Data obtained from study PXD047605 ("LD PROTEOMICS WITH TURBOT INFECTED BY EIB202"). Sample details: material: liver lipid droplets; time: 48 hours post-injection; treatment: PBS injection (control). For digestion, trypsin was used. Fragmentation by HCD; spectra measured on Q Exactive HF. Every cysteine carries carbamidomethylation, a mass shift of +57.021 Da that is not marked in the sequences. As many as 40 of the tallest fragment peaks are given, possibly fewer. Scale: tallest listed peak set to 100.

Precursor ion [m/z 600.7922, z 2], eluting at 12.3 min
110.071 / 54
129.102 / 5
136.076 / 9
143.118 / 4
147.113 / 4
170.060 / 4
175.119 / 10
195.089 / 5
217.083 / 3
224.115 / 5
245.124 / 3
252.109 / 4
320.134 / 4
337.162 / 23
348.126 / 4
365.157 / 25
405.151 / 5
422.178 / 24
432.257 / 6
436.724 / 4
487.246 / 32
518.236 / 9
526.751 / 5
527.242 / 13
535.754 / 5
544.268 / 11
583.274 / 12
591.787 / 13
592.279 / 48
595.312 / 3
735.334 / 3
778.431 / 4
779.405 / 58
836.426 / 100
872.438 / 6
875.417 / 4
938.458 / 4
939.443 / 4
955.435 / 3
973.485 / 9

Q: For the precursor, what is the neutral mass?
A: 1199.570 Da, i.e. (m/z − 1.00728) × 2.

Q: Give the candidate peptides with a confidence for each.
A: (ac)-ANHGPSYGLSR
Certainty: confident

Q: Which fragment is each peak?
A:
mz,ion
110.071,immonium H
136.076,immonium Y
175.119,y1
195.089,int(HG)
224.115,int(NH-CO)
245.124,y2-NH3
252.109,int(NH)
337.162,a3
348.126,b3-NH3
365.157,b3
405.151,b4-NH3
422.178,b4
432.257,y4
487.246,y9++
535.754,y10-NH3++
544.268,y10++
591.787,parent-H2O++
592.279,parent-NH3++
779.405,y7
836.426,y8
973.485,y9

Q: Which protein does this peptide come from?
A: Transgelin (LOC118300975, A0A8D3DYL4), residues 41 to 51; the same sequence is also encoded elsewhere (other genes: 1).

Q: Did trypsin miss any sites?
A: Count: 0.

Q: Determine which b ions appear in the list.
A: b3 and b4.

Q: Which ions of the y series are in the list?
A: y1, y4, y7, y8, y9 and y10.